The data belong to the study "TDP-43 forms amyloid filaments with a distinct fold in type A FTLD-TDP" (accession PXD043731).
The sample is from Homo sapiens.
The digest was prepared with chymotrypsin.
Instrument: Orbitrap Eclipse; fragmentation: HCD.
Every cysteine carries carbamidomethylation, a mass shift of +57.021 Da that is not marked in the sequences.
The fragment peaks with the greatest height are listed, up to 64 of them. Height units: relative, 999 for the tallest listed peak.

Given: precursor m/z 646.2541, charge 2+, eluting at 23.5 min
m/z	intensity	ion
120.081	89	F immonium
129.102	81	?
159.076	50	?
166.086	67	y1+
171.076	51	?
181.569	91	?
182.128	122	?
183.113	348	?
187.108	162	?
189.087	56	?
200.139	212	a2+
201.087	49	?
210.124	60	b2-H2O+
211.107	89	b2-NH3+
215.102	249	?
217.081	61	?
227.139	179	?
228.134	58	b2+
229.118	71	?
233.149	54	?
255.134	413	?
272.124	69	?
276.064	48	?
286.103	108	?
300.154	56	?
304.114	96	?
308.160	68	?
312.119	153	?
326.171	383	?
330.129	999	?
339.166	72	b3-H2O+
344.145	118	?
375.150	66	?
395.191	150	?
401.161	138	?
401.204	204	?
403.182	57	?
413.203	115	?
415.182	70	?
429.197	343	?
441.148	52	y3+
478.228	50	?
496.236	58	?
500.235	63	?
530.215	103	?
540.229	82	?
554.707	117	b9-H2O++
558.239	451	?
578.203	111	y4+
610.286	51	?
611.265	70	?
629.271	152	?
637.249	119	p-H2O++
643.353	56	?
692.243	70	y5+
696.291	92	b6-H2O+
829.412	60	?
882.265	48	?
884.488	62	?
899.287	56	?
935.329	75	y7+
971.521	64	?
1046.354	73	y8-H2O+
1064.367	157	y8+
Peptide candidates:
1. QVENENHCDF (99%)
Modifications: only the fixed ones | Precursor mass error: +0.1 ppm | Intensity explained: 18% | Neutral mass: 1290.494 Da | Residues whose order the peaks leave open: Q1-V2, N4-E5, C8-D9